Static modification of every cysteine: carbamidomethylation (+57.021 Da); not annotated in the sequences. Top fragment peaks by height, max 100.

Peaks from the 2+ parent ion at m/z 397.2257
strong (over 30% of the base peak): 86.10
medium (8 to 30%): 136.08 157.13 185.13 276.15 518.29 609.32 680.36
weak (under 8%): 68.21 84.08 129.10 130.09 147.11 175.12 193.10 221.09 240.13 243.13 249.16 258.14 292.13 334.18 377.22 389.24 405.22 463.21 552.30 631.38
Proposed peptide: LAGYLEK [almost certain]
Modified residues: none; Calculated mass: 792.4382 Da; Backbone bonds with an ion: 6 of 6; Source protein: Keratin, type I cuticular Ha5 (KRT35, Q92764); Organism: Homo sapiens; Precursor neutral mass: 792.437 Da; Order not shown by the fragments: none
Fragment annotation:
84.08,Imm-K-NH3
86.10,Imm-L/I
129.10,y1-H2O
130.09,y1-NH3
136.08,Imm-Y
147.11,y1
157.13,a2
185.13,b2
193.10,internal GY-CO
221.09,internal GY
243.13,internal LE
258.14,y2-H2O
276.15,y2
292.13,internal AGY
334.18,internal GYL
377.22,a4
389.24,y3
405.22,b4
463.21,internal GYLE
518.29,b5
552.30,y4
609.32,y5
680.36,y6

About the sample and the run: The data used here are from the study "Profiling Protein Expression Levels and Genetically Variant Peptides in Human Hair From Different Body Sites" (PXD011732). Source organism: Homo sapiens. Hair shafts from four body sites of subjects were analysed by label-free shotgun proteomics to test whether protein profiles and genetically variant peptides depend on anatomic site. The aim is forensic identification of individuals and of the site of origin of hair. Protease: trypsin. MS/MS on Q Exactive, fragmentation by HCD.